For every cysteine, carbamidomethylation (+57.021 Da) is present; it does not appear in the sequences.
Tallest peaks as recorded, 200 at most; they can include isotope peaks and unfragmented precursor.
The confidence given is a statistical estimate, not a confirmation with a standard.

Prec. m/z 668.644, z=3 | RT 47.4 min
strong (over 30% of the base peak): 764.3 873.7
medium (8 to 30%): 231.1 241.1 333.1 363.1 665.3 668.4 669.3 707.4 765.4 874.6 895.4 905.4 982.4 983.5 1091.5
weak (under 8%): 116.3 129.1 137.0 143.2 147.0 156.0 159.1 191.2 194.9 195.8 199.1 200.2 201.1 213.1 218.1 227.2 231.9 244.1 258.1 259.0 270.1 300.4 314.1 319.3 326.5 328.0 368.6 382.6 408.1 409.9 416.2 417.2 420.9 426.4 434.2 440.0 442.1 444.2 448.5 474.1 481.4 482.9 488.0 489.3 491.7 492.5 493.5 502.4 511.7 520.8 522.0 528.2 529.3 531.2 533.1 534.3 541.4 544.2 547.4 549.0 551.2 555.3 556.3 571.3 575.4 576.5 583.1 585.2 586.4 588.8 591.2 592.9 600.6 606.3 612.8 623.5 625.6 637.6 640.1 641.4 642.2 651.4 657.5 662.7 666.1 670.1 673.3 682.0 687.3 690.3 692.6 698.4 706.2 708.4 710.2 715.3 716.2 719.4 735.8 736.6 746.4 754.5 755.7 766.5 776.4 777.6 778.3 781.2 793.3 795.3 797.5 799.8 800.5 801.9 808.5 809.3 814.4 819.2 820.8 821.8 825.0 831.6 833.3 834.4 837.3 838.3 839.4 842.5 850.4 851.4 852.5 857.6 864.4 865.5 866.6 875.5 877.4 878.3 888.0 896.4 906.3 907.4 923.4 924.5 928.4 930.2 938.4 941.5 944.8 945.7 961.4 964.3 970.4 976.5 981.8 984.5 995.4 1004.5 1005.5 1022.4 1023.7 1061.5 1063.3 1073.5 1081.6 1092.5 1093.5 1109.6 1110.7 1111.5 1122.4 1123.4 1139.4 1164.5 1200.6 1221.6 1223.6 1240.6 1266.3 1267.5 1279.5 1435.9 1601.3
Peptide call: EEPGRPAGEVSMGCLASEK (almost certain, 99%)
Modified residues: only the fixed ones
Elemental formula: C81H134N24O31S2
Monoisotopic mass: 2002.9088 Da
From protein: Sperm-associated antigen 1 (SPAG1, Q07617)
Protein positions: 766-784
Measured neutral mass: 2002.910 Da
Order not fixed by the main ion series: G4-E9, S17-K19
Assigned peaks: a_2 (231.1), b_2-18 (241.1), y_3 (363.1), y_4 (434.2), y_5-18 (529.3), y_5 (547.4), b_5-18 (551.2), y_6 (707.4), y_6 iso1 (708.4), b_7-18 (719.4), y_7-18 (746.4), y_7 (764.3), y_7 iso1 (765.4), y_16^2+ (825.0), y_17^2+ (873.7), y_8-18 (877.4), y_8-18 iso1 (878.3), y_8 (895.4), y_8 iso1 (896.4), b_9-18 (905.4), b_9-18 iso1 (906.3), b_9 (923.4), b_9 iso1 (924.5), y_9 (982.4), y_9 iso1 (983.5), b_10 (1022.4), y_10 (1081.6), b_11-18 (1091.5), b_11 (1109.6), b_11 iso1 (1110.7)

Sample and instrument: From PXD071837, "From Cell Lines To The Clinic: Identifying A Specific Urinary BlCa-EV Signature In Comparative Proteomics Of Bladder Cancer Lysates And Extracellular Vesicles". In terms of species, the sample is from Homo sapiens. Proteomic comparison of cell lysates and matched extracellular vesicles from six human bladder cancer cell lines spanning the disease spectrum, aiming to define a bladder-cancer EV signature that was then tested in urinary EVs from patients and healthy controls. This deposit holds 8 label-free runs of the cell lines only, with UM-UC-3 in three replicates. Proteolytic enzyme: trypsin. Instrument: Orbitrap Eclipse, HCD. Fragments were measured at unit resolution, so match them within 0.5 m/z.